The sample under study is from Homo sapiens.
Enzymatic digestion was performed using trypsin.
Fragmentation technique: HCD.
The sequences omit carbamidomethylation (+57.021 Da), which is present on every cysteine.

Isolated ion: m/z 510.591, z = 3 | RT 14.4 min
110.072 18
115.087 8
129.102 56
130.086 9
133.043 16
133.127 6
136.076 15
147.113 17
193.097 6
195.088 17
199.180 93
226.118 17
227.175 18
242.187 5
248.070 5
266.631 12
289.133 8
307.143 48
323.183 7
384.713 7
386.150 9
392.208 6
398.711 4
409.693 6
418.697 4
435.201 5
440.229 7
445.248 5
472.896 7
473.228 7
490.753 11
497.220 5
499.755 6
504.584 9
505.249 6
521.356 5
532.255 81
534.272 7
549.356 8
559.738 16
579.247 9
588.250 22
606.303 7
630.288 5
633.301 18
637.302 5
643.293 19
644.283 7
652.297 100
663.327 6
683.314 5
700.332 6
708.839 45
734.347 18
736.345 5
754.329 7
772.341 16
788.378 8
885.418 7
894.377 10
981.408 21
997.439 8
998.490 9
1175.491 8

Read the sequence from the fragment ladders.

Precursor neutral mass is 1528.751 Da (m/z 510.591, charge state 3+).

Reading the y ions from the C-terminus, with water plus a proton (19.018) as the start:
y1 147.113: +128.095 = K
y2 307.143: +160.030 = C(+57.02)
y3 435.201: +128.058 = Q
y4 532.255: +97.054 = P
y5 633.301: +101.046 = T
y6 734.347: +101.046 = T
y7 894.377: +160.030 = C(+57.02)
y8 981.408: +87.031 = S
y10 1175.491: +194.083 = a gap consistent with G + H
How far from the last y ion to MH+? 354.27 = an open gap

The steps fix {354.27}{194.083}SCTTPQCK, where a mass stands for residues that they leave open.

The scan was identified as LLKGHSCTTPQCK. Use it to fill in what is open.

The gap of 354.27 is LLK, calculated 354.263.
The gap of 194.083 is GH, calculated 194.080.
Calculated mass 1528.749 Da; observed 1528.751 Da.

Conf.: secure
Peaks accounted for: 110.072 (H immonium) | 129.102 (y1-H2O) | 130.086 (y1-NH3) | 133.043 (C(cam) immonium) | 147.113 (y1) | 195.088 (internal-GH) | 199.180 (a2) | 226.118 (internal-PQ) | 227.175 (b2) | 242.187 (internal-LK) | 248.070 (internal-SC) | 266.631 (y4^2) | 289.133 (y2-H2O) | 307.143 (y2) | 323.183 (internal-KGH) | 386.150 (internal-PQC) | 398.711 (b7^2) | 435.201 (y3) | 440.229 (b8-H2O^2) | 472.896 (y12^3) | 473.228 (y12^3 isotope) | 490.753 (b9-H2O^2) | 499.755 (b9^2) | 504.584 (precursor-H2O^3) | 532.255 (y4) | 559.738 (y9^2) | 579.247 (y10-H2O^2) | 588.250 (y10^2) | 633.301 (y5) | 643.293 (y11-H2O^2) | 652.297 (y11^2) | 700.332 (y12-NH3^2) | 708.839 (y12^2) | 734.347 (y6) | 894.377 (y7) | 981.408 (y8) | 1175.491 (y10)